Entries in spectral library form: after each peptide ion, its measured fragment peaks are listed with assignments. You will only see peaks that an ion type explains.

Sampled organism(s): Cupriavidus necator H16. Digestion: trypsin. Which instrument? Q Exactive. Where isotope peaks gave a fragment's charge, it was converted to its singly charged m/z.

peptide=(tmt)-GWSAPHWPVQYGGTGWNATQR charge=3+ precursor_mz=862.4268
101.072 (7) [imm(Q)]
110.072 (30) [imm(H)]
136.077 (8) [imm(Y)]
158.093 (5) [y1-NH3]
159.093 (42) [imm(W)]
169.098 (5) [internal AP]
169.135 (16) [internal PV-CO]
175.120 (24) [y1]
197.130 (10) [internal PV]
207.125 (15) [internal PH-CO]
230.172 (44) [tag ion]
235.120 (7) [internal PH]
325.189 (15) [internal PVQ]
473.274 (6) [b2]
542.295 (6) [b3-H2O]
560.305 (22) [b3]
603.347 (10) [a4]
613.332 (10) [b4-H2O]
631.342 (89) [b4]
728.394 (16) [b5]
837.461 (50) [a6]
865.455 (100) [b6]
933.464 (8) [y8]
990.477 (8) [y9]
1023.540 (23) [a7]
1047.498 (30) [y10]
1051.534 (26) [b7]
1148.588 (26) [b8]
1210.561 (26) [y11]
1321.599 (5) [y12-NH3]
1338.622 (15) [y12]
1437.693 (5) [y13]
1534.741 (51) [y14]
Confidence in the match: high, 99%